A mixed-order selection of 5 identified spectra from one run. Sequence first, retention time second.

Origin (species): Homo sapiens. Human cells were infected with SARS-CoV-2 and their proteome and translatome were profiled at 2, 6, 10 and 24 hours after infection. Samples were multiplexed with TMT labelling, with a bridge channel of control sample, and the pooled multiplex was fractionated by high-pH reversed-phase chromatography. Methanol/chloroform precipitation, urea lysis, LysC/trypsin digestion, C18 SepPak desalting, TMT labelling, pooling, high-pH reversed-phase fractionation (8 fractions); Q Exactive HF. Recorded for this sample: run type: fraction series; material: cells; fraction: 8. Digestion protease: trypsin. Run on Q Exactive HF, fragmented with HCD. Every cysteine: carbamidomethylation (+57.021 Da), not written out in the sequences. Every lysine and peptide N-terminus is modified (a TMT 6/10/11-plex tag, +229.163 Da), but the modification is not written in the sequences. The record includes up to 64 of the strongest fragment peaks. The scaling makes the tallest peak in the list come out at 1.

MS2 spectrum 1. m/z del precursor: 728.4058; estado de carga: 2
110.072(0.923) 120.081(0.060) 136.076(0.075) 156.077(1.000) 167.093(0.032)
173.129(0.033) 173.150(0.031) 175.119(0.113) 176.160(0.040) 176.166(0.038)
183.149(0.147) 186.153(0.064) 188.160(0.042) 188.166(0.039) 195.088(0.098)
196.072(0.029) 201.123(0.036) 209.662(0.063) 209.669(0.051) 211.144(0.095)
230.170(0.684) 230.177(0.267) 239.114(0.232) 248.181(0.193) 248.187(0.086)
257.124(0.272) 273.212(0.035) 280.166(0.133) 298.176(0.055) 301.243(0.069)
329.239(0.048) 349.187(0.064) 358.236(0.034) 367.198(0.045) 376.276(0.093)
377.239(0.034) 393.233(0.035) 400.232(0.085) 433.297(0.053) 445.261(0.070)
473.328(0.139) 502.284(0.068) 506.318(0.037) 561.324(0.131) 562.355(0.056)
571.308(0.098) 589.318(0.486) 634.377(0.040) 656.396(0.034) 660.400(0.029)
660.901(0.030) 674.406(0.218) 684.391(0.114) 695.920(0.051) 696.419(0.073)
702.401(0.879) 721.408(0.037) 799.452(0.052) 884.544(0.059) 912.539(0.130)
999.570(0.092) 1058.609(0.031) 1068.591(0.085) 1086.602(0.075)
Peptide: QSGSLPLSSLTH [firm, 99%]
Peak identities: immonium H = 110.07; y1+ = 156.08; SL-CO internal = 173.13; LP-CO internal = 183.15; SL internal = 201.12; LP internal = 211.14; cleaved tag = 230.17; y2-H2O+ = 239.11; y2+ = 257.12; SLP-H2O internal = 280.17; SLP internal = 298.18; b2+ = 445.26; b3+ = 502.28; a4+ = 561.32; b4-H2O+ = 571.31; b4+ = 589.32; a5+ = 674.41; b5-H2O+ = 684.39; b5+ = 702.40; b6+ = 799.45; a7+ = 884.54; b7+ = 912.54; b8+ = 999.57; a9+ = 1058.61; b9-H2O+ = 1068.59; b9+ = 1086.60
Retention time: 65.8 min

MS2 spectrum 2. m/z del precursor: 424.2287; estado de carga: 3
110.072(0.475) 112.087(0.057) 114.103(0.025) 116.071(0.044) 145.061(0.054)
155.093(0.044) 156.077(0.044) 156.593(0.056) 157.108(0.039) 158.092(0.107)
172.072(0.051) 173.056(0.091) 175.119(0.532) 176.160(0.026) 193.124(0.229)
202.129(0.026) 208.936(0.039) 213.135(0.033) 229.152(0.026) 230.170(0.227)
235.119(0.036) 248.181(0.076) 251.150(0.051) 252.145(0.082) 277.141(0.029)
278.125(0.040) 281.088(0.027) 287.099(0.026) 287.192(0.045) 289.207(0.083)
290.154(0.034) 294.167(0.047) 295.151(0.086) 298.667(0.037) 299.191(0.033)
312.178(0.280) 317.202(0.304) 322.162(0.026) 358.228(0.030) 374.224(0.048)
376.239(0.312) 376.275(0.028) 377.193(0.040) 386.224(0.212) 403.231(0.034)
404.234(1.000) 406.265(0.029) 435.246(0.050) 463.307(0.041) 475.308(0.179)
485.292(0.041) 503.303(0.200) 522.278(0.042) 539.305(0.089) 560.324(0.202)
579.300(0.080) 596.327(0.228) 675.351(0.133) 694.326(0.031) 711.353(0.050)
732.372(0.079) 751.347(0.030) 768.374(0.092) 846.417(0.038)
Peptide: SSVGN(deam)GNLHR [firm, 99%]
Peak identities: immonium H = 110.07; immonium R-NH3 = 112.09; GN(deam)-CO internal = 145.06; y2++ = 156.59; y1-H2O+ = 157.11; y1-NH3+ = 158.09; GN internal = 172.07; GN(deam) internal = 173.06; y1+ = 175.12; y3++ = 213.14; cleaved tag = 230.17; LH internal = 251.15; N(deam)GN internal = 287.10; a1+ = 289.21; y5-NH3++ = 290.15; y2-H2O+ = 294.17; y2-NH3+ = 295.15; y5++ = 298.67; y2+ = 312.18; b1+ = 317.20; a2+ = 376.24; b2-H2O+ = 386.22; b2+ = 404.23; a3+ = 475.31; b3-H2O+ = 485.29; b3+ = 503.30; y4-NH3+ = 522.28; y4+ = 539.31; b4+ = 560.32; y5-NH3+ = 579.30; y5+ = 596.33; b5+ = 675.35; y6-NH3+ = 694.33; y6+ = 711.35; b6+ = 732.37; y7-NH3+ = 751.35; y7+ = 768.37; b7+ = 846.42
Retention time: 11.2 min

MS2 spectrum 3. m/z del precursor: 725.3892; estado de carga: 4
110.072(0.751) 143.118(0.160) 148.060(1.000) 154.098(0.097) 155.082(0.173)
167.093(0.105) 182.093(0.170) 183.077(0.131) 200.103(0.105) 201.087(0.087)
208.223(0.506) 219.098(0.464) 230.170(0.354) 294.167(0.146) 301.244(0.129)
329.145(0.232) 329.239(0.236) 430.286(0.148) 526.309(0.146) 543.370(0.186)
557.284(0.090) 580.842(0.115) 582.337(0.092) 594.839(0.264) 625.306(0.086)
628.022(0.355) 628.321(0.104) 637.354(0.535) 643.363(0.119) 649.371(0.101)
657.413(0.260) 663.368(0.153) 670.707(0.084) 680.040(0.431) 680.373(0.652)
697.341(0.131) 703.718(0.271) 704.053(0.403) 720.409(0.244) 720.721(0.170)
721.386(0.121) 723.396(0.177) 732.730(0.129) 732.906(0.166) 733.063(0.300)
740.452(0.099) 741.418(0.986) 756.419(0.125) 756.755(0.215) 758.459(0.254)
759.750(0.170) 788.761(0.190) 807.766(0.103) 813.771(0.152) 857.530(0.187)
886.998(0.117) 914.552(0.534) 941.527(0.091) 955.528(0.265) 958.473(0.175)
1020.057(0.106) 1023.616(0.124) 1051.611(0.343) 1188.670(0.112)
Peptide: VTLNTVGHHHRPPPHQASVSGIQAE [firm, 99%]
Peak identities: immonium H = 110.07; y1+ = 148.06; QA internal = 200.10; y2-H2O+ = 201.09; y2+ = 219.10; cleaved tag = 230.17; HR internal = 294.17; a1+ = 301.24; y3-H2O+ = 329.15; b1+ = 329.24; b2+ = 430.29; b8++ = 526.31; b3+ = 543.37; PPPHQ internal = 557.28; b9++ = 594.84; PPPHQA internal = 628.32; b15+++ = 637.35; b4+ = 657.41; b10++ = 663.37; b16+++ = 680.04; b16+++ iso1 = 680.37; b17+++ = 703.72; b17+++ iso1 = 704.05; b18+++ = 732.73; b11-NH3++ = 732.91; b18+++ iso1 = 733.06; b5-H2O+ = 740.45; b11++ = 741.42; b5+ = 758.46; b21+++ = 813.77; b6+ = 857.53; b14++ = 887.00; b7+ = 914.55; b15++ = 955.53; a8+ = 1023.62; b8+ = 1051.61; b9+ = 1188.67
Retention time: 27.5 min

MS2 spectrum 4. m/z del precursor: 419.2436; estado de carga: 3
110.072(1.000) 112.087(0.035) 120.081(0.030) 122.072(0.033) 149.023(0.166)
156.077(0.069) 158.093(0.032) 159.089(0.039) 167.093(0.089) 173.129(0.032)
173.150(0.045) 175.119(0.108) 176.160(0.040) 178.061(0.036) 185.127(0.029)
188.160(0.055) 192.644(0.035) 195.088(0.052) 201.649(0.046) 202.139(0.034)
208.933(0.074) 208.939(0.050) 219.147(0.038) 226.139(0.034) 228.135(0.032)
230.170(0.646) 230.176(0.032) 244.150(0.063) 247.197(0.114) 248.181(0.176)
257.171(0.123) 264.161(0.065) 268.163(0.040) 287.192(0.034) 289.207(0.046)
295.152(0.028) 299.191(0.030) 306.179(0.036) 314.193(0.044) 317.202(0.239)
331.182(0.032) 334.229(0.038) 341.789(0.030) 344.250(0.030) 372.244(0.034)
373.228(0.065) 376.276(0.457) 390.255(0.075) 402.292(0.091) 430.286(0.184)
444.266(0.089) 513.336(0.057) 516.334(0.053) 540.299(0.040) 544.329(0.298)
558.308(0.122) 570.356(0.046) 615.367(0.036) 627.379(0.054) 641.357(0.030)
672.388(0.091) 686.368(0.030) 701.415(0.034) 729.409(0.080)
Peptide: N(deam)VNAGGHK [good, 90%]; alternatively NVN(deam)AGGHK [speculative, 5%]
The site of the modification is ambiguous.
Peak identities under the best match: immonium H = 110.07; cleaved tag = 230.17; y2++ = 257.17; y4++ = 314.19; a1+ = 317.20; y1+ = 376.28; b2+ = 444.27; y2+ = 513.34; b3-H2O+ = 540.30; b3+ = 558.31; y3+ = 570.36; y4+ = 627.38; b5+ = 686.37
Retention time: 14.0 min

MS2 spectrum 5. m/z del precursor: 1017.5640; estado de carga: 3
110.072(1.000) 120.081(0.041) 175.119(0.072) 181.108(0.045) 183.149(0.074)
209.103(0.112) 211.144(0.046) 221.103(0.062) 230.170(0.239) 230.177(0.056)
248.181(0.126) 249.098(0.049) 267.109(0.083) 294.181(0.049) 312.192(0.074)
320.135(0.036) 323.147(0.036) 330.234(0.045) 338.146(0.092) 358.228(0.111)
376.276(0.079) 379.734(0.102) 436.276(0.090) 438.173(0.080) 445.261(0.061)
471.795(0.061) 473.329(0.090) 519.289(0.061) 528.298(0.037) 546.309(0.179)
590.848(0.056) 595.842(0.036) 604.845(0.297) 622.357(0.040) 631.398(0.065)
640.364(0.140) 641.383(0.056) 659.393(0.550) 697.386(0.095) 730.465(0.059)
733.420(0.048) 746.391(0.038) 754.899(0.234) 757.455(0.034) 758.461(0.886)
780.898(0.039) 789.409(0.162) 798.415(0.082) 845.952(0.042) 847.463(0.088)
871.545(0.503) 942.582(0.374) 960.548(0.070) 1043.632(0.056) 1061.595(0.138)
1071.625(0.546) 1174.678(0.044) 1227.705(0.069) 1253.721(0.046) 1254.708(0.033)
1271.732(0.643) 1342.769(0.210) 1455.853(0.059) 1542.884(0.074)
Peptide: QSTLVIAEHANDSLAPITLNTITAATR [firm, 99%]
Peak identities: immonium H = 110.07; y1+ = 175.12; HA-CO internal = 181.11; PI-CO internal = 183.15; HA internal = 209.10; PI internal = 211.14; cleaved tag = 230.17; EH-H2O internal = 249.10; EH internal = 267.11; PIT-H2O internal = 294.18; PIT internal = 312.19; AEH-H2O internal = 320.14; HAN internal = 323.15; a1+ = 330.23; AEH internal = 338.15; b1+ = 358.23; HAND internal = 438.17; b2+ = 445.26; y5+ = 519.29; b3-H2O+ = 528.30; b3+ = 546.31; b9-H2O++ = 595.84; b9++ = 604.85; a4+ = 631.40; b10++ = 640.36; b4-H2O+ = 641.38; b4+ = 659.39; b11++ = 697.39; a5+ = 730.47; y7+ = 733.42; b12-NH3++ = 746.39; b12++ = 754.90; b5+ = 758.46; b13-H2O++ = 789.41; b13++ = 798.42; b14-H2O++ = 845.95; y8+ = 847.46; b6+ = 871.55; b7+ = 942.58; y9+ = 960.55; a8+ = 1043.63; y10+ = 1061.60; b8+ = 1071.63; y11+ = 1174.68; y12-H2O+ = 1253.72; y12-NH3+ = 1254.71; y12+ = 1271.73; y13+ = 1342.77; y14+ = 1455.85; y15+ = 1542.88
Retention time: 118.4 min